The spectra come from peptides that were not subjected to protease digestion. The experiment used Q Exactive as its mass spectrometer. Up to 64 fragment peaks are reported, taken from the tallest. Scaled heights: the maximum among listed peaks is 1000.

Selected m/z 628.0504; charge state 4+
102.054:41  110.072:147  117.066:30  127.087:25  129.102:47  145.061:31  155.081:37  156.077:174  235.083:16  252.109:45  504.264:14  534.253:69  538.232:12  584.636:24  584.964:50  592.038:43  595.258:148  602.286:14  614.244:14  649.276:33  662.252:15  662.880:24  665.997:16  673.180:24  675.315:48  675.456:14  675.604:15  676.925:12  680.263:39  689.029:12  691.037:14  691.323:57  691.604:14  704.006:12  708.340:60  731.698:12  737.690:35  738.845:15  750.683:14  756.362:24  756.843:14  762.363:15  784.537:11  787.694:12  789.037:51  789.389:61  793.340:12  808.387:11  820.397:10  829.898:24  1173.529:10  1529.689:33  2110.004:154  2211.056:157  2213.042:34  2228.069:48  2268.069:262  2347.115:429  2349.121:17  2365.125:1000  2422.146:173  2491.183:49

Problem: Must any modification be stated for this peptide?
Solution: None to report.

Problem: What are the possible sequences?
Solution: SGPGTNEDLEQRQFNKLGSASHH
ID confidence: firm, 99%

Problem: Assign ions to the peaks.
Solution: 102.054: imm. E; 110.072: imm. H; 117.066: a(2); 127.087: internal GP-CO; 145.061: b(2); 155.081: internal GP; 156.077: y(1); 538.232: y(5); 584.636: y(15)³⁺; 592.038: y(21)⁴⁺; 595.258: y(6); 614.244: internal PGTNED; 665.997: y(17)³⁺; 704.006: y(18)³⁺; 708.340: y(7); 737.690: y(19)³⁺; 2110.004: y(18); 2211.056: y(19); 2268.069: y(20); 2347.115: y(21)-H2O; 2365.125: y(21); 2422.146: y(22)